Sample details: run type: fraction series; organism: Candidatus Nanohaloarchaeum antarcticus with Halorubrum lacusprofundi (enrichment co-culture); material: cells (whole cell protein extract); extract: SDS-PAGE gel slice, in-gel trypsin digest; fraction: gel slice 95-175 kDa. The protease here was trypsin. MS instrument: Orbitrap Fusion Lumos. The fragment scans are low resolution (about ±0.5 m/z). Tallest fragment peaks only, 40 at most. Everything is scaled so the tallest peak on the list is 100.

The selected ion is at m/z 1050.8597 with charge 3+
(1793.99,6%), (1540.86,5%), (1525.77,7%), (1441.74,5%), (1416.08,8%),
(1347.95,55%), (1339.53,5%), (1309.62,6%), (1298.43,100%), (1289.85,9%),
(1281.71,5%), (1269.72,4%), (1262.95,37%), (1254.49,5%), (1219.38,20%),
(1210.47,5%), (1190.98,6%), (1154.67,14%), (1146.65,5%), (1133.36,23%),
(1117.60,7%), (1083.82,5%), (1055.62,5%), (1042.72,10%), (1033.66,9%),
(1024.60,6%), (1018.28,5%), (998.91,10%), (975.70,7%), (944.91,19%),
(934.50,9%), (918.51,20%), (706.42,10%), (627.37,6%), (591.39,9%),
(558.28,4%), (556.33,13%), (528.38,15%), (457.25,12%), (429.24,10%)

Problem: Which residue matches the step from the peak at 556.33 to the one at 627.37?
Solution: Measured gap 71.04 versus residue mass 71.04: a match to alanine (A).

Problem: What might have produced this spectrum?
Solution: VGYHVASGDVSERPIVASGDVHPDDVVAFR - almost certain, 99%

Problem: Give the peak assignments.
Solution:
591.39: y5
706.42: y6
918.51: y8
1055.62: y9
1154.67: y10
1269.72: y11
1793.99: y17
975.70: y18 2+
1083.82: y20 2+
1133.36: y21 2+
1190.98: y22 2+
1219.38: y23 2+
1262.95: y24 2+
1298.43: y25 2+
1347.95: y26 2+
1416.08: y27 2+
944.91: y27 3+
457.25: b4
556.33: b5
627.37: b6
1309.62: y12-NH3
429.24: a4
528.38: a5 or y9 2+
998.91: b20 2+ or y28 3+

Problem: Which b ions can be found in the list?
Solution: b4, b5 and b6.

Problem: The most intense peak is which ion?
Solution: The peak at m/z 1298.43 is the ion y25 2+, which here means the last 25 residues (ASGDVSERPIVASGDVHPDDVVAFR), charge 2+.

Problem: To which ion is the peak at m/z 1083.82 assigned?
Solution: m/z 1083.82 is labelled y20 2+, which refers to the last 20 residues (SERPIVASGDVHPDDVVAFR), charge 2+.

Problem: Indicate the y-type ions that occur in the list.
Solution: y5, y6, y8, y9, y10, y11, y17, y18, y20, y21, y22, y23, y24, y25, y26 and y27.